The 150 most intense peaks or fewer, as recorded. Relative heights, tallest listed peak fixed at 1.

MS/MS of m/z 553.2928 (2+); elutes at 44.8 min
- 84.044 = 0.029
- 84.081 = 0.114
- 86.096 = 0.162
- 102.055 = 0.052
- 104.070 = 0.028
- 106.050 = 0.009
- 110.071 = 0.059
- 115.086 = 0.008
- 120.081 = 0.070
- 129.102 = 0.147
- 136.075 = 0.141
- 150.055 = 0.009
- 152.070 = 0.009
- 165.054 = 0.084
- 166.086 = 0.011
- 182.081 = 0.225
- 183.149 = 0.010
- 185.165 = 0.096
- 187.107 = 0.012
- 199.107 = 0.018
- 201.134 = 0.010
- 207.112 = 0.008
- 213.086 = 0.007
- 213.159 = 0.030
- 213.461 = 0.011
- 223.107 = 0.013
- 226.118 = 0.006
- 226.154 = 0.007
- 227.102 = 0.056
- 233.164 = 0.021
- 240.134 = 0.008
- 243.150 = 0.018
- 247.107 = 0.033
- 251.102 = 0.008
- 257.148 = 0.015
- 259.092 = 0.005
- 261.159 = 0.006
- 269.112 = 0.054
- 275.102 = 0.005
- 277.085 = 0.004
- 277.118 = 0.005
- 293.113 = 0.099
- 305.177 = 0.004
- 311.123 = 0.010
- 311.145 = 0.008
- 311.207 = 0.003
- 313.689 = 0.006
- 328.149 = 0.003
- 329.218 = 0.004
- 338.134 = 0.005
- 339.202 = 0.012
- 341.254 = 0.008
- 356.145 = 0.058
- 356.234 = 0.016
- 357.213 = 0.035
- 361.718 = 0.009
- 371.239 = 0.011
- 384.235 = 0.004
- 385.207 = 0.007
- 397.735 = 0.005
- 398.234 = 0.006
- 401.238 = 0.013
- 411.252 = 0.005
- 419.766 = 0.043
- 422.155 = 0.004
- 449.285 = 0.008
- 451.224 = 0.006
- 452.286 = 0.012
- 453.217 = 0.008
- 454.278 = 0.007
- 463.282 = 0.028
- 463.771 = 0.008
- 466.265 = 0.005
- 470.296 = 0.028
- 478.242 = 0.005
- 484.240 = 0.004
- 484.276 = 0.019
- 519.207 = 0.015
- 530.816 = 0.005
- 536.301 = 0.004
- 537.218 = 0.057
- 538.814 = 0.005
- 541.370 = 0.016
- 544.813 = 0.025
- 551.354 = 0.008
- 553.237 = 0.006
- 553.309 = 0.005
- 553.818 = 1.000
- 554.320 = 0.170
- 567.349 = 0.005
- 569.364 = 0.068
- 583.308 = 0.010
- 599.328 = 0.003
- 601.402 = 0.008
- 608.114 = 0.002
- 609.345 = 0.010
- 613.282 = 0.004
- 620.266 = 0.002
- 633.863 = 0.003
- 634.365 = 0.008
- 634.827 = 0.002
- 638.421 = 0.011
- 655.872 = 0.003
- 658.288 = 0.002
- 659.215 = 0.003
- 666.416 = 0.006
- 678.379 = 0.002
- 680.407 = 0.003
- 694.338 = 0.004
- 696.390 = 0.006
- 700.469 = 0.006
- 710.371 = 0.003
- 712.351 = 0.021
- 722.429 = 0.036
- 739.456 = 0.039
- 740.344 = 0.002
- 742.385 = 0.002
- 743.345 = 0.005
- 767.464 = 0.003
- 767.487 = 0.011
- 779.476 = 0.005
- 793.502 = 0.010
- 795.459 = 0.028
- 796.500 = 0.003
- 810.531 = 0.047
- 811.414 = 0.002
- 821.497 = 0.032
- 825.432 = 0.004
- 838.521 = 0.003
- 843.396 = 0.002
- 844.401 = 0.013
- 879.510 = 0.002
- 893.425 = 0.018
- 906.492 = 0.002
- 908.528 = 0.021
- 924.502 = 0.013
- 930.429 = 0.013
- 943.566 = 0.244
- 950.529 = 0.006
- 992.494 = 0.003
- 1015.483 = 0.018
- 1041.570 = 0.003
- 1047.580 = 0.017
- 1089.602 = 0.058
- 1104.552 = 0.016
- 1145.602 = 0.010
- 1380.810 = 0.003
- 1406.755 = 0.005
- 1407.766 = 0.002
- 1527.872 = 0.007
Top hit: LVKEVPEEY
Reliability: 99%
PTMs: none; Precursor mass error: +0.7 ppm; Source protein: G protein-coupled receptor kinase 6 (GRK6, P43250); Protein positions: 400-408; Species: Homo sapiens; Residues the ladder does not order: none
Fragment ions:
84.044,E-18 immonium
84.081,K-17 immonium
86.096,L/I immonium
102.055,E immonium
136.075,Y immonium
182.081,y1
185.165,a2
213.159,b2
293.113,y2-18
311.123,y2
338.134,internal PEE-18
339.202,internal VKE-18
341.254,b3
356.145,internal PEE
357.213,internal VKE
398.234,b7^2+
422.155,y3-18
452.286,b4-18
470.296,b4
519.207,y4-18
537.218,y4
541.370,a5
551.354,b5-18
569.364,b5
638.421,a6
666.416,b6
767.464,a7
795.459,b7
893.425,y7
906.492,b8-18
924.502,b8
992.494,y8

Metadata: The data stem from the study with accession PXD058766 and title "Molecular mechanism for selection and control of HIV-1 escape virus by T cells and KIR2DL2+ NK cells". Species listed for the study: Homo sapiens and Human immunodeficiency virus 1. Conditions of this sample: strain: CD4.221-C*12:02; material: B lymphoblastoid cells; treatment: HIV-1 NL4-3 infection; genotype: virus wild type; time: 3 days post infection; extract: HLA class I peptides (W6/32 immunoprecipitation); fraction: odd fraction pool. Enzyme: none (no digestion step). Acquisition instrument: Q Exactive HF.